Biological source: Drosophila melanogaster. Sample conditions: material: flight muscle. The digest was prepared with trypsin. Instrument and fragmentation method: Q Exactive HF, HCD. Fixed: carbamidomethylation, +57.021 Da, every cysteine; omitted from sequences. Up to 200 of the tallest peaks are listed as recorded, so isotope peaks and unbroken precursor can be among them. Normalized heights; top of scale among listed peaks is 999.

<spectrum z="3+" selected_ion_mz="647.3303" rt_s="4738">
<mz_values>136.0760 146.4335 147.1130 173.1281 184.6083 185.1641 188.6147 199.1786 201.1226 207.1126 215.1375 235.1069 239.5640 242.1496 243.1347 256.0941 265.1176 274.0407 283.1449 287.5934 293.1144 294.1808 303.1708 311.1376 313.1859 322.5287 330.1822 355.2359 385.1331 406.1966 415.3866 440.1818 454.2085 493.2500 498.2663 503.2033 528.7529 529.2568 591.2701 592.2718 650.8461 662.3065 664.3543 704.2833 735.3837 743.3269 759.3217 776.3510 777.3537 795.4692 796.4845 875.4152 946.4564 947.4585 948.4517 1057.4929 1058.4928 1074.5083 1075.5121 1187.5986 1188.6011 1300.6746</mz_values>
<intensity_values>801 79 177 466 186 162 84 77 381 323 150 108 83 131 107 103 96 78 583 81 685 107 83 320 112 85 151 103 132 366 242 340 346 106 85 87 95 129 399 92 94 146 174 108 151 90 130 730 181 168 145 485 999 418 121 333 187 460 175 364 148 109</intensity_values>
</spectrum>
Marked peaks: 147.1130 y1, 294.1808 y2, 454.2085 y3, 591.2701 y4, 662.3065 y5, 776.3510 y6, 875.4152 y7, 946.4564 y8, 1074.5083 y9, 1187.5986 y10, 1300.6746 y11, 650.8461 y11^2+, 201.1226 b2, 759.3217 y6-NH3, 1057.4929 y9-NH3, 330.1822 b3-H2O, 493.2500 b4-H2O, 173.1281 a2, 207.1126 internal SF-CO, 215.1375 internal EL-CO, 235.1069 internal SF, 242.1496 internal LQ, 243.1347 internal EL, 265.1176 internal YE-CO, 283.1449 internal FY-CO, 293.1144 internal YE, 311.1376 internal FY, 313.1859 internal LQA, 355.2359 internal LLQ, 406.1966 internal YEL, 440.1818 internal FYE, 136.0760 immonium Y, 592.2718 y4 M+1, 777.3537 y6 M+1, 947.4585 y8 M+1, 1058.4928 y9-NH3 M+1, 1075.5121 y9 M+1, 1188.6011 y10 M+1
ID: LSFYELLQAVNAHCFK
Confidence in the match: confident, 99%
Calculated monoisotopic mass: 1938.9662 Da | Precursor mass error: +1.5 ppm | Share of listed intensity explained: 80% | Backbone bonds with an ion: 12 of 15 | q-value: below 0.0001 | Source protein: Exportin-1 (emb, Q9TVM2) | Protein positions: 839-854 | Order not fixed by the main ion series: L1-S2, F3-E5